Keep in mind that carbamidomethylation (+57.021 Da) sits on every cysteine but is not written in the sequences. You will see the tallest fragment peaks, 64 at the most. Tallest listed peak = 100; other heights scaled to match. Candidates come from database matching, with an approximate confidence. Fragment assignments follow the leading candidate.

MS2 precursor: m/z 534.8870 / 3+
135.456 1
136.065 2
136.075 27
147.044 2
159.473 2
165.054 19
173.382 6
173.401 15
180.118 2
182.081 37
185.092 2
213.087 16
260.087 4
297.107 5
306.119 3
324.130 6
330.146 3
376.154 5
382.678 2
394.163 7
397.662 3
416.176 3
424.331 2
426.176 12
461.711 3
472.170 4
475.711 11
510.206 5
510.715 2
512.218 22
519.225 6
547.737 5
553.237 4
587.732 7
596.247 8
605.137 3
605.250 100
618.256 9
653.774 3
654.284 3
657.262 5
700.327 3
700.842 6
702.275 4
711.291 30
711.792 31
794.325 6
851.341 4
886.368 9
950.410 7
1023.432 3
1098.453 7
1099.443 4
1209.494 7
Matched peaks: 182.081 y1 +Y, 297.107 y2 +D, 394.163 y3 +P, 324.130 b3 +GEH, 657.262 b6 +GEF, 794.325 b7 +H, 397.662 b7^2, 851.341 b8 +G, 426.176 b8^2, 950.410 b9 +V, 475.711 b9^2, 519.225 b10^2 +S, 547.737 b11^2 +G, 1209.494 b12 +D, 605.250 b12^2, 653.774 b13^2 +P, 711.291 b14^2 +D, 376.154 y3-18, 306.119 b3-18, 596.247 b12-18^2, 702.275 b14-18^2, 185.092 int(DP-28), 213.087 int(DP), 260.087 int(SGD), 136.075 immonium Y, 711.792 b14^2+i
Sequence: GEHGEFHGVSGDPDY (confidence 0.99)
Modified residues: none | Molecular formula: C69H91N19O26 | Precursor mass error: +0.6 ppm | Intensity explained: 70% | Cleavages seen: 10 of 14 | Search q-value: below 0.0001 | Protein's organism: Ferrimicrobium acidiphilum | Observed mass: 1601.639 Da

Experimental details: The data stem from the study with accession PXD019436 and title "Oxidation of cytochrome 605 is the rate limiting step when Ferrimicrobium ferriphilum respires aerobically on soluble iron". The biological source of the sample is Ferrimicrobium acidiphilum DSM 19497. The sample: run type: fraction series; strain: DSM 19497; material: cells; fraction: basic reverse phase fraction 02. Digestion was done with trypsin. Spectra were recorded on Orbitrap Fusion using HCD fragmentation.